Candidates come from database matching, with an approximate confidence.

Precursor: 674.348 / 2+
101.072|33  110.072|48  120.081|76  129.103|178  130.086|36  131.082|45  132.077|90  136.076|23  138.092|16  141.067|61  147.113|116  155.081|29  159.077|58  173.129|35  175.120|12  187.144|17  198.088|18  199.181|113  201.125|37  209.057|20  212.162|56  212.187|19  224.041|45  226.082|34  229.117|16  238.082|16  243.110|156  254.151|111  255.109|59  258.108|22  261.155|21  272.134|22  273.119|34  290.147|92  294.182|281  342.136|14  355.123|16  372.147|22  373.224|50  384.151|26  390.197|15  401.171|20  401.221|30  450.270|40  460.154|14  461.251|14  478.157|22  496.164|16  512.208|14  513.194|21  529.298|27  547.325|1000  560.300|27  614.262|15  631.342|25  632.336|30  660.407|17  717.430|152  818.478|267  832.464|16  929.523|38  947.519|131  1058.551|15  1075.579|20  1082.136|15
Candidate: GTNQETGIPGVFK
Confidence: almost certain, 99%
Elemental formula: C59H94N16O20
Calculated mass: 1346.6830 Da
Share of listed intensity explained: 73%
Bond coverage: 10 of 12
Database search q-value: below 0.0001
Protein: Aryl-phospho-beta-D-glucosidase BglC (bglC, P42403)
Protein's organism: Bacillus subtilis
Order not shown by the fragments: G1-T2, G10-V11
Annotated peaks:
y1+: 147.113
y2+: 294.182
y4+: 450.270
y5+: 547.325
y6+: 660.407
y7+: 717.430
y8+: 818.478
y9+: 947.519
y10+: 1075.579
b2+: 159.077
b3+: 273.119
y1-H2O+: 129.103
y1-NH3+: 130.086
y10-NH3+: 1058.551
b2-H2O+: 141.067
b3-H2O+: 255.109
b4-NH3+: 384.151
b5-H2O+: 512.208
b5-NH3+: 513.194
a2+: 131.082
int. PG: 155.081
int. NQ: 243.110
int. PGV: 254.151
int. QE: 258.108
int. PGVF: 401.221
imm Q: 101.072
imm F: 120.081

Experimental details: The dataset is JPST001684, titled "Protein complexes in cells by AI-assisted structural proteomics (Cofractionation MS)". Sample species: Bacillus subtilis subsp. subtilis str. 168. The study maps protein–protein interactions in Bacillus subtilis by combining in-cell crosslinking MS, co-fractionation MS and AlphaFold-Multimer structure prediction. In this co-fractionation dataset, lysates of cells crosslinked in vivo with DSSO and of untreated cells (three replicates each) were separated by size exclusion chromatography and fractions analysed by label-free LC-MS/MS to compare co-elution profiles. Recorded for this sample: strain: 168. Proteolytic enzyme: trypsin. The spectra were recorded on Q Exactive.